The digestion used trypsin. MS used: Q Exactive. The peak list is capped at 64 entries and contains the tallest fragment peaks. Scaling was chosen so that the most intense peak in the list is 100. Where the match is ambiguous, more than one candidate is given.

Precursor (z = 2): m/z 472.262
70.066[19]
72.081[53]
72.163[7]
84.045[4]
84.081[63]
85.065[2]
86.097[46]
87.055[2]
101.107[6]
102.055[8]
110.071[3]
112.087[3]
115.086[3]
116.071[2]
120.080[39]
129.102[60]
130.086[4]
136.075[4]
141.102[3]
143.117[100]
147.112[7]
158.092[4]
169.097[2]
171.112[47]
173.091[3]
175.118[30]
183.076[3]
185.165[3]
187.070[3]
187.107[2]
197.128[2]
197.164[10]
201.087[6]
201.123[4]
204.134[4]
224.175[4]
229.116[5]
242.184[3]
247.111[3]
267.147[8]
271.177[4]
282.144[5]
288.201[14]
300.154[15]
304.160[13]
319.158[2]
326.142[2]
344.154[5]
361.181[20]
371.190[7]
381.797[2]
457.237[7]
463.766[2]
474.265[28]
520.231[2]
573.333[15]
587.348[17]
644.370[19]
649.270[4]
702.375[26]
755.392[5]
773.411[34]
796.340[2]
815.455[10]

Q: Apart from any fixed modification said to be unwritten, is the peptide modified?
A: Negative.

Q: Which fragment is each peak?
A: 175.118 (y1 +R) | 304.160 (y2 +E) | 361.181 (y3 +G) | 474.265 (y4 +L) | 573.333 (y5 +V) | 644.370 (y6 +A) | 773.411 (y7 +E) | 171.112 (b2 +AV) | 300.154 (b3 +E) | 371.190 (b4 +A) | 158.092 (y1-NH3) | 344.154 (y3-NH3) | 457.237 (y4-NH3) | 282.144 (b3-H2O) | 143.117 (a2) | 173.091 (int EA-CO) | 183.076 (int EA-H2O) | 187.070 (int GE) | 201.087 (int EA) | 201.123 (int VE-CO) | 229.116 (int VE) | 72.081 (Imm-V) | 84.045 (Imm-E-H2O) | 86.097 (Imm-L/I) | 102.055 (Imm-E) | 112.087 (Imm-R-NH3)

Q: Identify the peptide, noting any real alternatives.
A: AVEAVLGER
Assignment confidence: 0.99

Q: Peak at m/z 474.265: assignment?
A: The peak at m/z 474.265 is assigned to y4, which represents the last 4 residues (LGER), charge 1+.

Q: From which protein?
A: Chromosome partition protein Smc (smc, A0A0K2G869), residues 551 to 559.